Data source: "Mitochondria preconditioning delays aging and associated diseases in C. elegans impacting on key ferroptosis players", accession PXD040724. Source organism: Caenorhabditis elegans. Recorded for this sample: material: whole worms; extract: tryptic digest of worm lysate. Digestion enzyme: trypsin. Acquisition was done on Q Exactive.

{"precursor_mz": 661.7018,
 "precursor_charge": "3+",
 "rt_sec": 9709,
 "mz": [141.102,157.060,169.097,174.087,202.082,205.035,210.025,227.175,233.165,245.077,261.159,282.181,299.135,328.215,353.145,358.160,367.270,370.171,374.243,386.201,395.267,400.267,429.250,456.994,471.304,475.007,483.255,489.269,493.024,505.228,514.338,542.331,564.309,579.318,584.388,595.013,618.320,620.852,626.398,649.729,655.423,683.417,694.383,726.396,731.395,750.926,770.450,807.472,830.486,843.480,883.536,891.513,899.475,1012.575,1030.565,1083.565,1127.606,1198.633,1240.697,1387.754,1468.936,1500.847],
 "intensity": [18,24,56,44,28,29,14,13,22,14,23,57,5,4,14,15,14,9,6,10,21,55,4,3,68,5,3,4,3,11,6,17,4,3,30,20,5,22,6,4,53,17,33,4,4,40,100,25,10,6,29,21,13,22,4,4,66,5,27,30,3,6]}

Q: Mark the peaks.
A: 400.27 is y3, 471.30 is y4, 584.39 is y5, 655.42 is y6, 328.22 is y6^2+, 770.45 is y7, 883.54 is y8, 1012.58 is y9, 1127.61 is y10, 564.31 is y10^2+, 1240.70 is y11, 620.85 is y11^2+, 1387.75 is y12, 694.38 is y12^2+, 1500.85 is y13, 750.93 is y13^2+, 807.47 is y14^2+, 891.51 is y16^2+, 202.08 is b2, 299.14 is b3, 370.17 is b4, 483.26 is b5, 353.15 is b4-NH3, 579.32 is b6-NH3, 174.09 is a2, 141.10 is PA-CO internal, 169.10 is PA internal, 227.18 is IL internal, 233.17 is LF-CO internal, 245.08 is DE internal, 261.16 is LF internal, 282.18 is PAI internal, 358.16 is IDE internal, 374.24 is ILF internal, 395.27 is PAIL internal, 489.27 is LFID internal, 505.23 is FIDE internal, 542.33 is PAILF internal

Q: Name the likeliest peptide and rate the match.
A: NSPAILFIDEIDAIAPKR (prob. 0.99)